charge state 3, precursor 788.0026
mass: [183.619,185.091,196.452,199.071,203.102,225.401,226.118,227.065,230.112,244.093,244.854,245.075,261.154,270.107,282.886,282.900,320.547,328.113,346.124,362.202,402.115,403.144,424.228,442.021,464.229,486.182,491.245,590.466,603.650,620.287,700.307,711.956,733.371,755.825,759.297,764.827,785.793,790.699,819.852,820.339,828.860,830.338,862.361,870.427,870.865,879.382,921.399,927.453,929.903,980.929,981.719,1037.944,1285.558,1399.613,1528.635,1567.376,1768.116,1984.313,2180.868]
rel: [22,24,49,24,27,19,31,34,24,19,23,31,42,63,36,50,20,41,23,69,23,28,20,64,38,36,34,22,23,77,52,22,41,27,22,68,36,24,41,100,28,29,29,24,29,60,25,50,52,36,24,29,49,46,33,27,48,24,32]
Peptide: GTEDTTTQENNEDGHIEETNK
Confidence in the match: 0.99
Modifications: none
Mass error: +0.8 ppm
Backbone bonds with an ion: 15 of 20
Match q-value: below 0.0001
Protein: Neurobeachin (LRBA, A0A671U652)
Peaks accounted for: 261.154 [y2 +NK], 362.202 [y3 +T], 491.245 [y4 +E], 620.287 [y5 +E], 733.371 [y6 +I], 870.427 [y7 +H], 927.453 [y8 +G], 464.229 [y8++], 1285.558 [y11 +NED], 1399.613 [y12 +N], 700.307 [y12++], 1528.635 [y13 +E], 764.827 [y13++], 828.860 [y14++ +Q], 879.382 [y15++ +T], 929.903 [y16++ +T], 1037.944 [y18++ +DT], 403.144 [b4], 755.825 [y13-H2O++], 819.852 [y14-H2O++], 820.339 [y14-NH3++], 870.865 [y15-NH3++], 921.399 [y16-NH3++], 270.107 [b3-H2O], 486.182 [b5-H2O], 185.091 [int(TT-H2O)], 203.102 [int(TT)], 227.065 [int(ED-H2O)], 230.112 [int(TQ)], 244.093 [int(EN)], 245.075 [int(ED)], 328.113 [int(TED-H2O)], 346.124 [int(TED)]

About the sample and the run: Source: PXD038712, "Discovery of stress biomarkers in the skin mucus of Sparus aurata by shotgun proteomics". The analysed material came from Sparus aurata. Sample conditions: material: skin mucus; treatment: repeated net-handling. Enzyme used for proteolysis: trypsin. Data were collected on Q Exactive.